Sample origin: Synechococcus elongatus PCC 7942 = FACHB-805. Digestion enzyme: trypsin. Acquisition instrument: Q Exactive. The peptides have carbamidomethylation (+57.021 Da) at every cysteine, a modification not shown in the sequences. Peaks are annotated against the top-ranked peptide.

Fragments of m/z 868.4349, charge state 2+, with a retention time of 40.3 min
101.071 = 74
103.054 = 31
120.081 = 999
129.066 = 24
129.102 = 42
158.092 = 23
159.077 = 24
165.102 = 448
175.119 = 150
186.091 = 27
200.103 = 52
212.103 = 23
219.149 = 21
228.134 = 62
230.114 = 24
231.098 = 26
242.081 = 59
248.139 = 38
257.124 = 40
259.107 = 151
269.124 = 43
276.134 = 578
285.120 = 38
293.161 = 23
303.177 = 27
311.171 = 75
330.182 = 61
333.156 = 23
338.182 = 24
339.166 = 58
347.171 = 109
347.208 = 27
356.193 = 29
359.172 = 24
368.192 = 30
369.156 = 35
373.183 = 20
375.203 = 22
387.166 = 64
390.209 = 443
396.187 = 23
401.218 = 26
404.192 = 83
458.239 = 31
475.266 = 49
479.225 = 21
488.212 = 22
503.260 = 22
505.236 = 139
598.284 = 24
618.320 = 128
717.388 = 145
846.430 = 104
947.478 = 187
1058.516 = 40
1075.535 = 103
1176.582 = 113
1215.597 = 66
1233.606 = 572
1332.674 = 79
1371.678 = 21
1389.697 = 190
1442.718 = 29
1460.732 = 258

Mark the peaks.
120.081	immonium F
276.134	b2
1233.606	y11
390.209	y3
1460.732	y14
1389.697	y13
947.478	y8
259.107	b2-17
175.119	y1
717.388	y6
505.236	y4
618.320	y5
1176.582	y10
347.171	b3
846.430	y7
1075.535	y9
404.192	b4
1332.674	y12
101.071	immonium Q
1215.597	y11-18
387.166	b4-17
228.134	internal-AGV
200.103	internal-QA
475.266	a5
257.124	internal-QAG
1058.516	y9-17
248.139	a2
356.193	internal-QAGV
1442.718	y14-18
303.177	y2
231.098	internal-TE
129.066	internal-AG
230.114	internal-TQ
159.077	internal-GT
212.103	internal-TQ-18
158.092	y1-17
503.260	b5
488.212	y4-17
1371.678	y13-18
373.183	y3-17

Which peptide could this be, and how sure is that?
FQAGVGTQTEVIDSQR (prob. 99%)

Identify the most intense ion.
The signal at m/z 120.081 corresponds to immonium F, namely the immonium ion of phenylalanine.